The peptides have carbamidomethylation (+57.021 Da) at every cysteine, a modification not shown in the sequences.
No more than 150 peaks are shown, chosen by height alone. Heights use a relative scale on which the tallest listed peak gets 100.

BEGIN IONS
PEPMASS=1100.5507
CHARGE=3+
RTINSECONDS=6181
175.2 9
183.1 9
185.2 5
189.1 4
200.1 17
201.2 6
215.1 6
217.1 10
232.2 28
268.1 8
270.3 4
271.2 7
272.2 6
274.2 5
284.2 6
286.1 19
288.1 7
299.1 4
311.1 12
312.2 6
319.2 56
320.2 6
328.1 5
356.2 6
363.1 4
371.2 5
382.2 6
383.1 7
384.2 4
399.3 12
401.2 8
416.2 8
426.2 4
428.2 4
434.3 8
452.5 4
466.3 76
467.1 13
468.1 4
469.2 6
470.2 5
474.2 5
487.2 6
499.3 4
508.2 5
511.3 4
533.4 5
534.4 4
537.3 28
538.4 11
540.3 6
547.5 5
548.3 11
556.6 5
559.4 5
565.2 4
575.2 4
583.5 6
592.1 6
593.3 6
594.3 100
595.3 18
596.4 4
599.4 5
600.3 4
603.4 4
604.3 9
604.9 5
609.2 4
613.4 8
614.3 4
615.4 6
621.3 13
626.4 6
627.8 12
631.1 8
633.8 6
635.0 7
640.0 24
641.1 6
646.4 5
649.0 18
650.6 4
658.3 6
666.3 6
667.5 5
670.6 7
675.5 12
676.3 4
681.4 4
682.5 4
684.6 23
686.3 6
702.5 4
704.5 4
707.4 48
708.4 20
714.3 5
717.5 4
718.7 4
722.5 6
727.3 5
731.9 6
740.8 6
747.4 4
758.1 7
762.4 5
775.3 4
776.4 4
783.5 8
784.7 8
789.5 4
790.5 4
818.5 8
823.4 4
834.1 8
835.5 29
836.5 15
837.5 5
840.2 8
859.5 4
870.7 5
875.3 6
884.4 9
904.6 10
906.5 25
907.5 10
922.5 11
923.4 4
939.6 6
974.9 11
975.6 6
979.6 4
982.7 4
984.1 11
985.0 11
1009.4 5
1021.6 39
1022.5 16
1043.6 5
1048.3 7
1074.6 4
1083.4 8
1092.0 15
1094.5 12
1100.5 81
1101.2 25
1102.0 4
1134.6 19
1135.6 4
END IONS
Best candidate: LAEHGITTVGDMAALSEAQAQALDAQLGAFSGR
Confidence in the match: firm
Mods: none
Precursor mass error: +1.5 ppm
Order taken from the database: L1-A2, E3-G5, L15-A18, Q19-A20, Q21-A22
Marked peaks:
175.2,y1
232.2,y2
319.2,y3
466.3,y4
537.3,y5
594.3,y6
707.4,y7
835.5,y8
906.5,y9
1021.6,y10
1134.6,y11
185.2,b2
508.2,b5
621.3,b6
311.1,b6^2
722.5,b7
823.4,b8
922.5,b9
979.6,b10
1094.5,b11
613.4,b12^2
649.0,b13^2
684.6,b14^2
884.4,b18^2
984.1,b20^2
904.6,b9-H2O
286.1,a3
467.1,y4 M+1
538.4,y5 M+1
595.3,y6 M+1
708.4,y7 M+1
836.5,y8 M+1
907.5,y9 M+1
923.4,b9 M+1
1022.5,y10 M+1
1135.6,y11 M+1

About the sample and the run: Species listed for the study: Rhizobium sp. Leaf68 and Sphingomonas sp. Leaf257. Digestion protease: trypsin. Spectra were recorded on Orbitrap Fusion using HCD fragmentation. Fragment m/z values are accurate only to about 0.5.